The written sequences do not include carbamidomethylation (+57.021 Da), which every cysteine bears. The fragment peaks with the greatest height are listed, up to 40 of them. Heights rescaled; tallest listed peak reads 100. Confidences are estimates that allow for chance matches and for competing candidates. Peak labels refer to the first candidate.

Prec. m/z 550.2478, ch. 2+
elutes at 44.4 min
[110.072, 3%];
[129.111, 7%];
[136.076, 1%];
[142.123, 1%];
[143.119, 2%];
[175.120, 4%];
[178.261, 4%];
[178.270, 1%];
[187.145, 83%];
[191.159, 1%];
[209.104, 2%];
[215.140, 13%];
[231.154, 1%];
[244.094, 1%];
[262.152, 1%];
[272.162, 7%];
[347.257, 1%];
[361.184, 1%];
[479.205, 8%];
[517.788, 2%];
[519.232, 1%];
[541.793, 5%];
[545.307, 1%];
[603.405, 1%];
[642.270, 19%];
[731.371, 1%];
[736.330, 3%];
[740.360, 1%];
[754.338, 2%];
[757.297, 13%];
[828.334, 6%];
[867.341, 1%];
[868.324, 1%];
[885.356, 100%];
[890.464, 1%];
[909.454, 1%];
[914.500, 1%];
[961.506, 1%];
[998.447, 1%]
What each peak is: 175.120 y1; 262.152 y2; 479.205 y4; 642.270 y5; 757.297 y6; 828.334 y7; 885.356 y8; 998.447 y9; 215.140 b2; 272.162 b3; 867.341 y8-H2O; 868.324 y8-NH3; 187.145 a2; 244.094 GAD internal; 136.076 Imm-Y
ID: TIGADYGCSR
Chance of being right: 0.99
Calculated monoisotopic mass: 1098.4764 Da
Matched intensity: 84%
Measured neutral mass: 1098.481 Da
Order not shown by the fragments: G7-C8

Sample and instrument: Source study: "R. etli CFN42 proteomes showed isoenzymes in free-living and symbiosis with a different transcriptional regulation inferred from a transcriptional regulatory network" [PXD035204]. The analysed material came from Rhizobium etli CFN 42. Sample conditions: strain: CFN42; material: bacteroids from root nodules; setting: symbiosis with Phaseolus vulgaris; time: 18 days post-inoculation. The proteins underwent trypsin digestion. Precursors were fragmented using HCD; instrument: LTQ.